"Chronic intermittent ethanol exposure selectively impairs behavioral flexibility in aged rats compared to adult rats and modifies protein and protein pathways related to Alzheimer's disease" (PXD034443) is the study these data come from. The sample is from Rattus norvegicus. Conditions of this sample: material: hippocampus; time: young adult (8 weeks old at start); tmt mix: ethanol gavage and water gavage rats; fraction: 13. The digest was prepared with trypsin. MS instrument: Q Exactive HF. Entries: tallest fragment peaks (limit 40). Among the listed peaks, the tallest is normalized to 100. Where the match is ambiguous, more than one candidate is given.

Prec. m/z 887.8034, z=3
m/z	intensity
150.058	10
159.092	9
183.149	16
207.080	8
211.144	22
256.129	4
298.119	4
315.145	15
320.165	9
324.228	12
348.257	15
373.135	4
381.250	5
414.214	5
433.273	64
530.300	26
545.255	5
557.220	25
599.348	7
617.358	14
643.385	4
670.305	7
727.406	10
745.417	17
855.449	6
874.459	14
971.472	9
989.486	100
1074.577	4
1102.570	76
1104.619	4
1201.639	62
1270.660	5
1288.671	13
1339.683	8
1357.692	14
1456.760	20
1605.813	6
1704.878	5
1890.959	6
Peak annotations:
- y1, 150.058
- y2, 207.080
- y3, 320.165
- y5, 530.300
- y6, 643.385
- b1, 433.273
- b3, 617.358
- b4, 745.417
- b5, 874.459
- b6, 989.486
- b7, 1102.570
- b8, 1201.639
- b9, 1288.671
- b12, 1605.813
- b13, 1704.878
- b14, 1890.959
- b3-H2O, 599.348
- b4-H2O, 727.406
- b6-H2O, 971.472
- b9-H2O, 1270.660
- b10-H2O, 1357.692
- b11-H2O, 1456.760
- a7, 1074.577
- int(IP-CO), 183.149
- int(IP), 211.144
- int(WQ), 315.145
- int(IPL), 324.228
- int(QED), 373.135
- int(PLLG), 381.250
- int(VWQ), 414.214
- int(MVWQ), 545.255
- int(PSQED), 557.220
- int(PSQEDL), 670.305
- immonium W, 159.092
Sequence: (+304.21)-QPSQEDLVSSVMVWQIPLLGM [0.99]
Modified residues: a TMTpro tag on the N-terminus
Calculated monoisotopic mass: 2660.3878 Da
Share of listed intensity explained: 94%
Bond coverage: 16 of 20
Neutral mass: 2660.388 Da